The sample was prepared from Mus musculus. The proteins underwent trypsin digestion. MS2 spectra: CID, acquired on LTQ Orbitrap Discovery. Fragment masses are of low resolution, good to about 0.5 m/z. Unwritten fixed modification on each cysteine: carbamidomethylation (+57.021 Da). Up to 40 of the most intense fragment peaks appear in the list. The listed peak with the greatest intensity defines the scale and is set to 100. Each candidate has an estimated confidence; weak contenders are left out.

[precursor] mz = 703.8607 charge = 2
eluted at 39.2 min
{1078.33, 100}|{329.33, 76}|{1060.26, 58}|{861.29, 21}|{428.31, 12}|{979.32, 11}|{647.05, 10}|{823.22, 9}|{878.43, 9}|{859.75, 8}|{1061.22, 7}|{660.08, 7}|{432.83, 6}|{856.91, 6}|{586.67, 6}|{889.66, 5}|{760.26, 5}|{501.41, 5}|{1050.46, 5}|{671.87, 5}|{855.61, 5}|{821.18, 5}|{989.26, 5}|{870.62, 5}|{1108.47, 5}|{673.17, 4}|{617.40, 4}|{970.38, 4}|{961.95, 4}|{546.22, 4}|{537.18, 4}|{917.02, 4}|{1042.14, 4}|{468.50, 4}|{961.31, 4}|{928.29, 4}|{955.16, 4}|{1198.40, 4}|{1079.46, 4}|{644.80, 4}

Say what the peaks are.
329.33 = y3+; 428.31 = y4+; 861.29 = y8+; 546.22 = b5+; 821.18 = b7+; 878.43 = b8+; 979.32 = b9+; 1078.33 = b10+; 961.31 = b9-H2O+; 1060.26 = b10-H2O+; 1050.46 = a10+; 1061.22 = b10-H2O+ M+1; 1079.46 = b10+ M+1

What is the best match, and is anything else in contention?
VADFIM[+15.9949]QGTVPGR (firm, 99%)

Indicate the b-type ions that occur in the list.
b5, b7, b8, b9 and b10.

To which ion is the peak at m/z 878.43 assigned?
The ion at m/z 878.43 is b8+, corresponding to the first 8 residues (VADFIMQG), charge 1+.